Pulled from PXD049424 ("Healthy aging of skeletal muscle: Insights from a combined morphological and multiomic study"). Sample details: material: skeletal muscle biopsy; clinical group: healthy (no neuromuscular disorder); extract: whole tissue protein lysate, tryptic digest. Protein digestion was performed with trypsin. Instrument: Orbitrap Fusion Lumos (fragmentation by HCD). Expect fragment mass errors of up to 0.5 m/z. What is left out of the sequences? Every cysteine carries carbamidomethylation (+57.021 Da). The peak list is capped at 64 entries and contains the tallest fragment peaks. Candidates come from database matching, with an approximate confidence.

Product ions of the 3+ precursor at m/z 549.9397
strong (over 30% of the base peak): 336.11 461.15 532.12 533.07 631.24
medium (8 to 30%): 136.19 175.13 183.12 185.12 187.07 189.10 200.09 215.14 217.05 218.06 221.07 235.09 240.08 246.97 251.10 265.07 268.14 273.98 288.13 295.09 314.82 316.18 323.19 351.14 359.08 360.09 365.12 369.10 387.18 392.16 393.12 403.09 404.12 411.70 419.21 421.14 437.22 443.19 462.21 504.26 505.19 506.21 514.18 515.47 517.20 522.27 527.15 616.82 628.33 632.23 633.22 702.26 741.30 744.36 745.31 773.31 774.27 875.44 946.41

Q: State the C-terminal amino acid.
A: Arginine [R].

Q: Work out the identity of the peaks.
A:
* 175.13 = y1 +R
* 404.12 = y3 +ND
* 461.15 = y4 +G
* 631.24 = y6 +VA
* 744.36 = y7 +L
* 875.44 = y8 +M
* 946.41 = y9 +A
* 217.05 = b2 +SE
* 702.26 = b7
* 773.31 = b8 +A
* 443.19 = y4-H2O
* 387.18 = b8 2+ or y3-NH3
* 514.18 = b5-H2O or y5-H2O
* 532.12 = y5 or b5
* 632.23 = y6 13C

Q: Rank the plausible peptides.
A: SELSDGIAMLVAGNDR [0.99]

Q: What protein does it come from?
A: Tripartite motif-containing protein 54 (TRIM54, Q9BYV2), residues 172 to 187.

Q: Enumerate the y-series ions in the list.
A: y1, y3, y4, y6, y7, y8 and y9.

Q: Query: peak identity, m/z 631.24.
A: The peak at m/z 631.24 comes from y6, that is, the last 6 residues (VAGNDR), charge 1+.

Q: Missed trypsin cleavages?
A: None were missed.